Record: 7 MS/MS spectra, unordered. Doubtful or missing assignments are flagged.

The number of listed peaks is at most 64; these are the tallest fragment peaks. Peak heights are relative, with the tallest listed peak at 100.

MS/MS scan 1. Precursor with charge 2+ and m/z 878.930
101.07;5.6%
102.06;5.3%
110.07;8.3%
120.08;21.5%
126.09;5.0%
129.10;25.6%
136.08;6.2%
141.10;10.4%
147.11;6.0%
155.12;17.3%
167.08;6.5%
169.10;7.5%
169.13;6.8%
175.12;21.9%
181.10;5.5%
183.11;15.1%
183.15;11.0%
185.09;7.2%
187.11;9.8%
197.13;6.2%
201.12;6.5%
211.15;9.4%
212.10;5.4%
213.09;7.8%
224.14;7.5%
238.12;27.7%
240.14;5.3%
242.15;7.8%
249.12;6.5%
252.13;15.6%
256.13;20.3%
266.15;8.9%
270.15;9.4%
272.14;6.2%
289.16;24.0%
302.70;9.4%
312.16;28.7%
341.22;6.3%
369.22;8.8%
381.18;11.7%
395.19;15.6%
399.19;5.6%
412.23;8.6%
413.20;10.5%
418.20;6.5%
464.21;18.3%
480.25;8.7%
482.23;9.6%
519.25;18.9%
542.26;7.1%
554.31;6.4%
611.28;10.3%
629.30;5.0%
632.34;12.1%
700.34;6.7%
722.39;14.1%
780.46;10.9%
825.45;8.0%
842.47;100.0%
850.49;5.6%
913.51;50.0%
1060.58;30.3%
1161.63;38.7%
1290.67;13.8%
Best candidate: VSS[+79.9663]LETFAPLLTENR (confidence 80%); VS[+79.9663]SLETFAPLLTENR (confidence 15%)
The site of the modification is ambiguous.
Fragment matches (best match): y1 175.12, y2 289.16, y3 418.20, y4 519.25, y5 632.34, y7 842.47, y8 913.51, y9 1060.58, y10 1161.63, y11 1290.67, b2 187.11, y2-NH3 272.14, y7-NH3 825.45, b2-H2O 169.10, b3-H3PO4 256.13, b4-H3PO4 369.22, internal PL-CO 183.15, internal PL 211.15, internal TF 249.12, immonium E 102.06, immonium F 120.08

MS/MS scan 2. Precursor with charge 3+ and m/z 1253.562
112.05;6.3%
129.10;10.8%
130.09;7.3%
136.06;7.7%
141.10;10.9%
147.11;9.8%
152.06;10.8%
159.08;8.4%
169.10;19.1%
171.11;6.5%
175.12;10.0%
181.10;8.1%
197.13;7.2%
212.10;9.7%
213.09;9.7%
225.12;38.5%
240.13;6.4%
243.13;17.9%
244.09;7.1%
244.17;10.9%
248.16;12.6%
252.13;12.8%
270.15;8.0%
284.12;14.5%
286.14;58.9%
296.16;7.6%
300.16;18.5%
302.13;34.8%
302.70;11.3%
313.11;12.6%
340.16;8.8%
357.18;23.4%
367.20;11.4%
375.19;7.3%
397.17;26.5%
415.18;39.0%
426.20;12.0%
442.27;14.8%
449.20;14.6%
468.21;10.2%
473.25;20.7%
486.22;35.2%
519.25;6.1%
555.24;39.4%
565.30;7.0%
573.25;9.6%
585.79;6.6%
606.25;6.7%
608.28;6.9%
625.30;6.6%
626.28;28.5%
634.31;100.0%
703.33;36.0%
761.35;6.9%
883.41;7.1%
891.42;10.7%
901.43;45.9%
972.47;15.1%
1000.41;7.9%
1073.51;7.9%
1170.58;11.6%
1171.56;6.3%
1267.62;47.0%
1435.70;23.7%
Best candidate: [+42.0106]-SLGDASAPATS[+79.9663]PTPDSGS[+79.9663]PVIAAAPAPPTAPTPNDETK (confidence 35%); [+42.0106]-SLGDASAPATS[+79.9663]PT[+79.9663]PDSGSPVIAAAPAPPTAPTPNDETK (confidence 20%); [+42.0106]-SLGDASAPAT[+79.9663]S[+79.9663]PTPDSGSPVIAAAPAPPTAPTPNDETK (confidence 5%); [+42.0106]-SLGDASAPATS[+79.9663]PTPDS[+79.9663]GSPVIAAAPAPPTAPTPNDETK (confidence 5%)
The site of the modification is ambiguous.
Fragment matches (best match): y1 147.11, y2 248.16, y6 703.33, y8 901.43, y9 972.47, y10 1073.51, y11++ 585.79, y12 1267.62, y12++ 634.31, y14 1435.70, b2 243.13, b3 300.16, b4 415.18, b5 486.22, b6 573.25, y1-H2O 129.10, y1-NH3 130.09, y8-H2O 883.41, y12-H2O++ 625.30, b2-H2O 225.12, b4-H2O 397.17, b5-H2O 468.21, b6-H2O 555.24, b7-H2O 626.28, internal AP-CO 141.10, internal AS 159.08, internal AP 169.10, internal LG 171.11, internal PV 197.13, internal PN 212.10, internal PD 213.09, internal APA 240.13, internal GDA 244.09, internal PAT-H2O 252.13, internal PAT 270.15, internal LGD 286.14, internal PTP 296.16, internal LGDA 357.18, internal APPT 367.20, internal PPTAPT 565.30

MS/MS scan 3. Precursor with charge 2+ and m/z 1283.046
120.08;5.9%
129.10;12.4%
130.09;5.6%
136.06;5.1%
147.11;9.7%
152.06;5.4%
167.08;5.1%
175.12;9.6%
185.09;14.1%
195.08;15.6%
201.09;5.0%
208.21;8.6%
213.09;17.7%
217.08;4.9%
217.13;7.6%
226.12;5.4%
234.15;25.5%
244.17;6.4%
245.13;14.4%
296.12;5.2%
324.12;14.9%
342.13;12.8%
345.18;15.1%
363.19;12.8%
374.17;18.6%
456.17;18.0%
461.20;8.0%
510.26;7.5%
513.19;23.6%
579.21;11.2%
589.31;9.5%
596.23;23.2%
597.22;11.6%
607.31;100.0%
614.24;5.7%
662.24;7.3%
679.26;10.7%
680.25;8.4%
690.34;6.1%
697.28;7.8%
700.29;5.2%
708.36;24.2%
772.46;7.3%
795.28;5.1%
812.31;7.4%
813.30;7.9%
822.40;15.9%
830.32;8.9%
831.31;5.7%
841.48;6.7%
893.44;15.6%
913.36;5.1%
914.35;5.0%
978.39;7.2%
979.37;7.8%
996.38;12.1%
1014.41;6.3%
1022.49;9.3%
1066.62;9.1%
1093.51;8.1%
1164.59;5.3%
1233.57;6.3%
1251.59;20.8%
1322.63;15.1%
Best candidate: [+42.0106]-ST[+79.9663]ENGTTDTTLAGTAEANTPFESK (confidence 70%); [+42.0106]-S[+79.9663]TENGTTDTTLAGTAEANTPFESK (confidence 30%)
The site of the modification is ambiguous.
Fragment matches (best match): y1 147.11, y2 234.15, y3 363.19, y4 510.26, y5 607.31, y6 708.36, y7 822.40, y8 893.44, y9 1022.49, y10 1093.51, y12 1251.59, y13 1322.63, y1-H2O 129.10, y1-NH3 130.09, y3-H2O 345.18, y6-H2O 690.34, y12-H2O 1233.57, b2-H3PO4 213.09, b3-H3PO4 342.13, b4-H3PO4 456.17, b5-H3PO4 513.19, b6-H3PO4 614.24, b8-H3PO4 830.32, internal AE 201.09, internal TD 217.08, internal PF-CO 217.13, internal PF 245.13, internal PFE 374.17, internal PFES 461.20, immonium F 120.08

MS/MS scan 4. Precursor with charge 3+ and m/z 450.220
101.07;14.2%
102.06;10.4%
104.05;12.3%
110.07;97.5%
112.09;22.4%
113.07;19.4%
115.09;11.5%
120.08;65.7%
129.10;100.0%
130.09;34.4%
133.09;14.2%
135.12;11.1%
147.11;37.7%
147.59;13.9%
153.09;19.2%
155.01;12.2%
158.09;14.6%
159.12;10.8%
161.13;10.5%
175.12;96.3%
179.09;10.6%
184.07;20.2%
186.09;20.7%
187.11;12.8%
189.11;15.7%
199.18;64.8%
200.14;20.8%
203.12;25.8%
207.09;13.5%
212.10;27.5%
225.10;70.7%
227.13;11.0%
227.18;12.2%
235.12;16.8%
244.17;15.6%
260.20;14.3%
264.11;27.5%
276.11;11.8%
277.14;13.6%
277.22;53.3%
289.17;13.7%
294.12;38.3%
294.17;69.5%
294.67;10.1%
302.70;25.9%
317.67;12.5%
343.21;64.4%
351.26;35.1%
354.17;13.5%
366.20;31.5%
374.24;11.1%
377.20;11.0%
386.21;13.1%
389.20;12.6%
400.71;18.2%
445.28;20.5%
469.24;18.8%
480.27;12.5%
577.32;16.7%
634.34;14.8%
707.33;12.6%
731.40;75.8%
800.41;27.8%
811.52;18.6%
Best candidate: LISHS[+79.9663]PGPHPAR (confidence 90%)
Fragment matches: y1 175.12, y3 343.21, y4 480.27, y5 577.32, y5++ 289.17, y6 634.34, y6++ 317.67, y7 731.40, y7++ 366.20, b2 227.18, y1-NH3 158.09, y8-H3PO4 800.41, y8-H3PO4++ 400.71, y9-H3PO4++ 469.24, b8-H3PO4++ 386.21, a2 199.18, internal PGPH 389.20, immonium H 110.07, immonium R-NH3 112.09

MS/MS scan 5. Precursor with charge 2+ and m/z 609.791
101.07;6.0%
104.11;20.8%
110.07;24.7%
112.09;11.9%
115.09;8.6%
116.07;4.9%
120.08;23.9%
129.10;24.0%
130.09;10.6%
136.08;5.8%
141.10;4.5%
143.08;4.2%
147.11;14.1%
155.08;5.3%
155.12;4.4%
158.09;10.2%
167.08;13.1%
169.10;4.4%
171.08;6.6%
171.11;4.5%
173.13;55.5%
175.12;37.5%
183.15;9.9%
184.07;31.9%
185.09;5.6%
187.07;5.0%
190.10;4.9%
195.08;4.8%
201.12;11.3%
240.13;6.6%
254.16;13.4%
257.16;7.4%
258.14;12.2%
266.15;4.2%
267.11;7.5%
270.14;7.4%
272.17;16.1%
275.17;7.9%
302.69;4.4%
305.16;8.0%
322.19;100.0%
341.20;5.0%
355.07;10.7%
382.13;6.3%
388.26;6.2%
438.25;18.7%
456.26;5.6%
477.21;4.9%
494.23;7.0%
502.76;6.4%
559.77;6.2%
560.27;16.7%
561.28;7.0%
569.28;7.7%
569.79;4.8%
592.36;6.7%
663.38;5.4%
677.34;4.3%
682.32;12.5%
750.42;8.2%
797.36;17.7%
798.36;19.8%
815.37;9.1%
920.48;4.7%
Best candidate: SLS[+79.9663]TSAGFLQK (confidence 80%); SLST[+79.9663]SAGFLQK (confidence 15%)
The site of the modification is ambiguous.
Fragment matches (best match): y1 147.11, y2 275.17, y3 388.26, y5 592.36, y6 663.38, y7 750.42, b2 201.12, y1-H2O 129.10, y1-NH3 130.09, y2-H2O 257.16, y2-NH3 258.14, y9-H3PO4 920.48, b3-H3PO4 270.14, a2 173.13, immonium Q 101.07, immonium F 120.08

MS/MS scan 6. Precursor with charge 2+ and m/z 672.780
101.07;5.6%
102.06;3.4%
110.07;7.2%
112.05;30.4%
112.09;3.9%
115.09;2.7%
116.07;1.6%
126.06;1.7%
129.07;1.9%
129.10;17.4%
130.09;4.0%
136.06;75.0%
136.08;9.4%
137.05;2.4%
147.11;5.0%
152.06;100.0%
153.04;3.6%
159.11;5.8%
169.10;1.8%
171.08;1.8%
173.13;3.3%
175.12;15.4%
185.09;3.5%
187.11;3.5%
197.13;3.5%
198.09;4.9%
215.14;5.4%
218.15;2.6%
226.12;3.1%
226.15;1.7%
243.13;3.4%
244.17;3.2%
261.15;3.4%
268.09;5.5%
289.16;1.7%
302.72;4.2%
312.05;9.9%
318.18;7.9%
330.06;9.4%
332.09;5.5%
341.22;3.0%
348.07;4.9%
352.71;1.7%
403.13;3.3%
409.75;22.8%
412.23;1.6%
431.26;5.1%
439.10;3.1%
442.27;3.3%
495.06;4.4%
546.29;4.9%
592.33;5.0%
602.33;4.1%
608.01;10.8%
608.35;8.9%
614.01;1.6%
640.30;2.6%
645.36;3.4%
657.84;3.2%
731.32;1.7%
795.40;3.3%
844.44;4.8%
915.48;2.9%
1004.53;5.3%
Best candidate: S[+79.9663]M[+15.9949]DAAQVDIGGGK (confidence 90%)
Fragment matches: y1 147.11, y3 261.15, y4 318.18, y5 431.26, y6 546.29, y7 645.36, y9 844.44, y10 915.48, y1-H2O 129.10, y1-NH3 130.09, y2-NH3 187.11, b3-H3PO4 332.09, b4-H3PO4 403.13, immonium Q 101.07

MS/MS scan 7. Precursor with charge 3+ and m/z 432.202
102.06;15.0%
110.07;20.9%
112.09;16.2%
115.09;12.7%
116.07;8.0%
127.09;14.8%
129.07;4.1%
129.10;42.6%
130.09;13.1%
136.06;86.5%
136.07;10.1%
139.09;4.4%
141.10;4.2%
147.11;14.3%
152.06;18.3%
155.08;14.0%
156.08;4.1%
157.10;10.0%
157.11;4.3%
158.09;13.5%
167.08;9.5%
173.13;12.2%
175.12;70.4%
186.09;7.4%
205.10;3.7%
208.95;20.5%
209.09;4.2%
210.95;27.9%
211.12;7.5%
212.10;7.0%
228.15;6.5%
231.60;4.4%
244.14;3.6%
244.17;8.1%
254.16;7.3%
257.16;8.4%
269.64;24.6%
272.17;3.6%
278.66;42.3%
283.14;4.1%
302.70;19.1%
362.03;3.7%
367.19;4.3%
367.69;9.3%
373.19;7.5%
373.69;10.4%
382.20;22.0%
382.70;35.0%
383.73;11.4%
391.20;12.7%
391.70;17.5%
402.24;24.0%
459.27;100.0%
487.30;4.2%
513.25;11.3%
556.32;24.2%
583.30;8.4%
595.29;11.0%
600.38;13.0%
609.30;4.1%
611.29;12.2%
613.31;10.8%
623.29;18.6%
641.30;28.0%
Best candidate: ARESS[+79.9663]AGPGGAVR (confidence 55%); ARES[+79.9663]SAGPGGAVR (confidence 45%)
The site of the modification is ambiguous.
Fragment matches (best match): y1 175.12, y4 402.24, y5 459.27, y6 556.32, y6++ 278.66, b2 228.15, y1-H2O 157.11, y1-NH3 158.09, y2-NH3 257.16, b2-NH3 211.12, b5-H3PO4 513.25, b7-H3PO4 641.30, internal GGA 186.09, internal GPG 212.10, internal AGPG 283.14, immonium E 102.06, immonium R-NH3 112.09

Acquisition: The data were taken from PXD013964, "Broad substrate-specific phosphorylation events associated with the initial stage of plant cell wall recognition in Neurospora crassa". The sample originates from Neurospora crassa. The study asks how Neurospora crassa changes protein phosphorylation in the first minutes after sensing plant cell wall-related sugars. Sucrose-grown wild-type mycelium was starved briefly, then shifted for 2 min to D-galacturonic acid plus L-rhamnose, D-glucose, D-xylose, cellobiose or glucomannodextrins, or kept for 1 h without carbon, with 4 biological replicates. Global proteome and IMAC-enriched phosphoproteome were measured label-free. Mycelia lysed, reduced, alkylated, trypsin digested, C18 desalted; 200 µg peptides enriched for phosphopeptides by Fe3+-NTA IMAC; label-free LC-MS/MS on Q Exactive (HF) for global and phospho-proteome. Peptides were generated by digestion with trypsin.